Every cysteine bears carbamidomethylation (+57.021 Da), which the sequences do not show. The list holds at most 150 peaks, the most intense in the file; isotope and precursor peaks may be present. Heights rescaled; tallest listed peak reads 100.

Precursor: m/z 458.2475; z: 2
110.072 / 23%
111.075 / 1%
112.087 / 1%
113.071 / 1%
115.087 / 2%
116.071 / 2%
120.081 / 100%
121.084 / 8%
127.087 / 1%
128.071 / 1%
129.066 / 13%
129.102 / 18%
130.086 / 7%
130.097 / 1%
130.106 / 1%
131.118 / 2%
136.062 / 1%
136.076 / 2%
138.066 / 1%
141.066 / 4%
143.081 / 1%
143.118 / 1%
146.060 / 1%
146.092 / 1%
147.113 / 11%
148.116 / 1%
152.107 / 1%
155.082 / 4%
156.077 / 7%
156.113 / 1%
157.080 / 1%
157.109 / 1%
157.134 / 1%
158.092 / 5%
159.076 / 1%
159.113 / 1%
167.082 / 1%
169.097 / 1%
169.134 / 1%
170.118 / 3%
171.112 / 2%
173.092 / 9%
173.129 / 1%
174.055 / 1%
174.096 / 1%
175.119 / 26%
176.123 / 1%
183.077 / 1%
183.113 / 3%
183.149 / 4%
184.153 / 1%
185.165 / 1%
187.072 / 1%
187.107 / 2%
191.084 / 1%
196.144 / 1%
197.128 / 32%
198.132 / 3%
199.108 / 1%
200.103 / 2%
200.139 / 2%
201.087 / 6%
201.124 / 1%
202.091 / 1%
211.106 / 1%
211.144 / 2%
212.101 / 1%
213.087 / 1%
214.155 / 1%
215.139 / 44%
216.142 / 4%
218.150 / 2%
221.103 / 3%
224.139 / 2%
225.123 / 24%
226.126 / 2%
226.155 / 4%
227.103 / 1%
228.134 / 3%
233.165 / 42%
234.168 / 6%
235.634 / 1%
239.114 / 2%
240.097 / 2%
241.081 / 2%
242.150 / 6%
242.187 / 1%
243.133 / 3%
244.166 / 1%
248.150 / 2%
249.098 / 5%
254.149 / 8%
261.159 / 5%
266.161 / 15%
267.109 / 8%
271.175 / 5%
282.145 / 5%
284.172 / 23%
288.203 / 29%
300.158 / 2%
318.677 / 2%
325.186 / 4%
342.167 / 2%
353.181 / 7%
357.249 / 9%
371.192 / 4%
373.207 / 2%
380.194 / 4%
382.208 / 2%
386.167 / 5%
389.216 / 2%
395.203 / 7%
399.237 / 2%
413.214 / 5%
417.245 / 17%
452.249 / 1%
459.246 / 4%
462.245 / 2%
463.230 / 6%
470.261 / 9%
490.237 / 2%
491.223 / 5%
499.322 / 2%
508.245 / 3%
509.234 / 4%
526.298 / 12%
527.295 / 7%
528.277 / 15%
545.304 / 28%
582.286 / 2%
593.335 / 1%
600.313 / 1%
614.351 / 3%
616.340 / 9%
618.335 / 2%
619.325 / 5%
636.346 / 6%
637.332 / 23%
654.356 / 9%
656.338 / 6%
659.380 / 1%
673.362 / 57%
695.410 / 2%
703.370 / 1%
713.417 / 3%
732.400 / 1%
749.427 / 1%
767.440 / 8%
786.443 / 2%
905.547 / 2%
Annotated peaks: 175.119 (y1 +R), 288.203 (y2 +I), 417.245 (y3 +E), 545.304 (y4 +Q), 616.340 (y5 +A), 673.362 (y6 +G), 786.443 (y7 +L), 243.133 (b2 +EL), 300.158 (b3 +G), 371.192 (b4 +A), 157.109 (y1-H2O), 158.092 (y1-NH3), 271.175 (y2-NH3), 399.237 (y3-H2O), 527.295 (y4-H2O), 528.277 (y4-NH3), 656.338 (y6-NH3), 225.123 (b2-H2O), 282.145 (b3-H2O), 353.181 (b4-H2O), 215.139 (a2), 242.150 (internal-LGA), 386.167 (internal-GAQE), 112.087 (immonium R-NH3), 176.123 (y1 isotope), 216.142 (a2 isotope), 226.126 (b2-H2O isotope)
Interpretation: ELGAQEIR
Confidence: 0.99
Mods: none
Precursor error: -1.9 ppm
Share of listed intensity explained: 35%
Backbone bonds with an ion: 7 of 7

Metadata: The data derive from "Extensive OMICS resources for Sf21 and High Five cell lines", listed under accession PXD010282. The study's record names Spodoptera frugiperda and Trichoplusia ni. Recorded for this sample: strain: Sf21; material: cells; extract: tryptic peptides, high pH reversed-phase prefractionated; method: MaxQuant Andromeda peak list, HCD FTMS. Cleavage enzyme: trypsin. Multiply charged fragments may be listed at their singly charged m/z, since the data were charge-deconvoluted.